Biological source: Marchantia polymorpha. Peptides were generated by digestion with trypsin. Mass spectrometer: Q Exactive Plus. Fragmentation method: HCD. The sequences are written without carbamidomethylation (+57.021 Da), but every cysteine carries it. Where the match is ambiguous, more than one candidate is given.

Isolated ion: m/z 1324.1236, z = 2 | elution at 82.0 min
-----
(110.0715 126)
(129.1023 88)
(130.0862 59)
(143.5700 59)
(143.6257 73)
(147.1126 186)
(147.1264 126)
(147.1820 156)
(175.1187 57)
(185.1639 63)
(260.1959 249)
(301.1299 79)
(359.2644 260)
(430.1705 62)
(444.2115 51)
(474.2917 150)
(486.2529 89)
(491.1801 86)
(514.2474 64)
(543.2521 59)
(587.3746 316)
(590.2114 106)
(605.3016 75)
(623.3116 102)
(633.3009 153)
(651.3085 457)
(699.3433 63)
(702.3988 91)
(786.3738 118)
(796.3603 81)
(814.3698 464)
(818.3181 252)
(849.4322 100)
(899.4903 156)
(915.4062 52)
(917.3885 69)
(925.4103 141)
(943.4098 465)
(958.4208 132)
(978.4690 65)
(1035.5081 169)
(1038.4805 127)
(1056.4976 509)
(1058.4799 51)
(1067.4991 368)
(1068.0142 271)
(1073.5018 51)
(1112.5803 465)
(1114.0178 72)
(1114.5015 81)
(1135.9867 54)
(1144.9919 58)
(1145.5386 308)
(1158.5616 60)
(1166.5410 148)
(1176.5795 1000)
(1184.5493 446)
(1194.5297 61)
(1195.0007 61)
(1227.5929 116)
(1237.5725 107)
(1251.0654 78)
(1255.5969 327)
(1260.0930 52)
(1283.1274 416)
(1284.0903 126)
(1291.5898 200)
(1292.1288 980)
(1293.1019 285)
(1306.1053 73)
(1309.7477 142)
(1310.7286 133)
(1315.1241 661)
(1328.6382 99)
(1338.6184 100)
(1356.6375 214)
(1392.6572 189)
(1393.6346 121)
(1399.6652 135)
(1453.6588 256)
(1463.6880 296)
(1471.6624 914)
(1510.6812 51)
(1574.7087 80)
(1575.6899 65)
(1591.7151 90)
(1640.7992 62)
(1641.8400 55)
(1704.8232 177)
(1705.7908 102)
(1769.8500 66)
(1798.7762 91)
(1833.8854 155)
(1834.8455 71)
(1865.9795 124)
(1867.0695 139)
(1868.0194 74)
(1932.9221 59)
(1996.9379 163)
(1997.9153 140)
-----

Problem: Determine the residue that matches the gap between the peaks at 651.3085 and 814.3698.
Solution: The gap equals 163.0613 and corresponds to tyrosine (Y), which has a residue mass of 163.0633.

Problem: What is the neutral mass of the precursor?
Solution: 2646.233 Da, the result of (m/z minus 1.00728) times 2.

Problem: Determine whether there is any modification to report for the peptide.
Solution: Yes; oxidation on M17.

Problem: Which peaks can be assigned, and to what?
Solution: [(147.1126, "y1"), (260.1959, "y2"), (359.2644, "y3"), (474.2917, "y4"), (587.3746, "y5"), (702.3988, "y6"), (849.4322, "y7"), (978.4690, "y8"), (1176.5795, "y10"), (1291.5898, "y11"), (1392.6572, "y12"), (1463.6880, "y13"), (1704.8232, "y15"), (1833.8854, "y16"), (1996.9379, "y17"), (1067.4991, "y18^2"), (1145.5386, "y20^2"), (514.2474, "b5"), (651.3085, "b6"), (814.3698, "b7"), (943.4098, "b8"), (1056.4976, "b9"), (1184.5493, "b10"), (1255.5969, "b11"), (1356.6375, "b12"), (1471.6624, "b13"), (1144.9919, "b20^2"), (1194.5297, "b21^2"), (1251.0654, "b22^2"), (129.1023, "y1-H2O"), (130.0862, "y1-NH3"), (1112.5803, "y10-CH4SO"), (1158.5616, "y10-H2O"), (1574.7087, "y14-NH3"), (1035.5081, "y18-CH4SO^2"), (1058.4799, "y18-H2O^2"), (633.3009, "b6-H2O"), (796.3603, "b7-H2O"), (925.4103, "b8-H2O"), (1038.4805, "b9-H2O"), (1166.5410, "b10-H2O"), (1237.5725, "b11-H2O"), (1338.6184, "b12-H2O"), (1453.6588, "b13-H2O"), (1135.9867, "b20-H2O^2"), (486.2529, "a5"), (623.3116, "a6"), (786.3738, "a7"), (1227.5929, "a11"), (1328.6382, "a12"), (1292.1288, "p-CH4SO^2"), (1315.1241, "p-H2O^2"), (301.1299, "int(HY)"), (430.1705, "int(HYE)"), (491.1801, "int(M(+15.99)DLD)"), (543.2521, "int(HYEL)"), (590.2114, "int(PTEM(+15.99)D)"), (110.0715, "immonium H")]

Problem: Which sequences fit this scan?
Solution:
  ELDGVHYELQATDPTEM(+15.99)DLDVIK: 99%

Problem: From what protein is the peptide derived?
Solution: ADF-H domain-containing protein (AXG93_2520s1150, A0A176W3J9), residues 113 to 135 (shared; other genes: 1).

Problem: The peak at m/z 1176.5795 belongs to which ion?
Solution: m/z 1176.5795 is identified as y10, representing the last 10 residues (PTEMDLDVIK), charge 1+.